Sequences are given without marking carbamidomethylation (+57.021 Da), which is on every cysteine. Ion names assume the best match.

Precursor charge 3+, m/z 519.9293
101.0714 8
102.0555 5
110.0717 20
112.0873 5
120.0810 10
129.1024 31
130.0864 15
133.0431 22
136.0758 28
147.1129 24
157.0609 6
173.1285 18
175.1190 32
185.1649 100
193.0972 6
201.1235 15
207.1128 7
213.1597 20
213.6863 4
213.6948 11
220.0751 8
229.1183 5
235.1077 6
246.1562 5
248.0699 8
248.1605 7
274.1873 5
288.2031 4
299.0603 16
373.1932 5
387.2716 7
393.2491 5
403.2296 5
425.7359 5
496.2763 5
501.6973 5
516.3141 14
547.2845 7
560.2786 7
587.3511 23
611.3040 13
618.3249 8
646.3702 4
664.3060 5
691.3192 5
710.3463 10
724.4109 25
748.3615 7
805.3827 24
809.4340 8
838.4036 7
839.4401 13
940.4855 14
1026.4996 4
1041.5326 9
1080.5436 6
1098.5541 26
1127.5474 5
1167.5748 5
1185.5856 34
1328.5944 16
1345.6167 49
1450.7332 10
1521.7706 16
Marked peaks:
185.1649 → a2
1345.6167 → y12
1185.5856 → y11
175.1190 → y1
1098.5541 → y10
724.4109 → y6
587.3511 → y5
133.0431 → imm(C(cam))
110.0717 → imm(H)
213.1597 → b2
1328.5944 → y12-NH3
201.1235 → int EV-CO
940.4855 → y8
516.3141 → y4
839.4401 → y7
1041.5326 → y9
248.0699 → int CS
220.0751 → int CS-CO
387.2716 → y3
1080.5436 → y10-H2O
664.3060 → y12-H2O^2+
102.0555 → imm(E)
112.0873 → imm(R-NH3)
229.1183 → int EV
1167.5748 → y11-H2O
373.1932 → b3
288.2031 → y2
Ranking:
1. IVCSGTTDHAEVIR: low
2. LVCSGTTDHAEVIR: low
These differ only by I and L, which have the same mass.

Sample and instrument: Source species: Nicotiana benthamiana. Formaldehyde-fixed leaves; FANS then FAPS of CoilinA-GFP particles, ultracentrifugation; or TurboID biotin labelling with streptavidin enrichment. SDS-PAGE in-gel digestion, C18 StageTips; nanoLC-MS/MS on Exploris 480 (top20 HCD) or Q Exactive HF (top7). Enzyme: trypsin. Where isotope peaks gave a fragment's charge, it was converted to its singly charged m/z.